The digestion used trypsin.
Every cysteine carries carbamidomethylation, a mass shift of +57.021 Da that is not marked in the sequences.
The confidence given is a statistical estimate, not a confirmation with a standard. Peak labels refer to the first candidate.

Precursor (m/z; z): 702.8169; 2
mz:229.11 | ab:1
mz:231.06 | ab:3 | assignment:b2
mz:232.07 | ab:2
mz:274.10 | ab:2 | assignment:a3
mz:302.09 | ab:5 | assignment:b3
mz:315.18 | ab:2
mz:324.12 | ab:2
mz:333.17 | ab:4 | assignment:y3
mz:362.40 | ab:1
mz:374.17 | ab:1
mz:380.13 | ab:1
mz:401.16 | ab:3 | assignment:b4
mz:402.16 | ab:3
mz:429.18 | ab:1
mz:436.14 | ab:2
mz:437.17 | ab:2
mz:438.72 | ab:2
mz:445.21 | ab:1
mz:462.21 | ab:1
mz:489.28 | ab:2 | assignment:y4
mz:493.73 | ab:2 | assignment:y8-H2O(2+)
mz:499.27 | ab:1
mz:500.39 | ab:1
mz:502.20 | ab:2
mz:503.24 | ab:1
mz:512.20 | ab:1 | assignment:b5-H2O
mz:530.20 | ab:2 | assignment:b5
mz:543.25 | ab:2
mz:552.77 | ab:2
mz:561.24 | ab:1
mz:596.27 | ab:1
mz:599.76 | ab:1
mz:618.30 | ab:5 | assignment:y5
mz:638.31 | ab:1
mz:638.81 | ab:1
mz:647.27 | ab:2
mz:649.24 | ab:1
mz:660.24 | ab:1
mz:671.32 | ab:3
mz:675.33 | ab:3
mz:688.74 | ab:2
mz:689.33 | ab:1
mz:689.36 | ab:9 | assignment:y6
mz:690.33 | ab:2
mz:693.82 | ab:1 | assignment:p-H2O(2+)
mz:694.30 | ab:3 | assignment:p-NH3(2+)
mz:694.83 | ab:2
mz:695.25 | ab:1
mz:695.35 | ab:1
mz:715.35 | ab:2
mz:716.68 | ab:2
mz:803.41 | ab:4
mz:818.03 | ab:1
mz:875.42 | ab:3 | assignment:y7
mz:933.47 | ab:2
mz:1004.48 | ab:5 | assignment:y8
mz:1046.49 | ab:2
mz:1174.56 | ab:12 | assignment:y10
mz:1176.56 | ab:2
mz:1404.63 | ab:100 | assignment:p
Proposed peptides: {"DDAVEWAERGEK": "99%"}
Molecular formula: C59H89N17O23
Calculated mass: 1403.6317 Da
Matched intensity: 70%
Bond coverage: 8 of 11
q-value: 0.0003
Peptide ends: one end was not made by the enzyme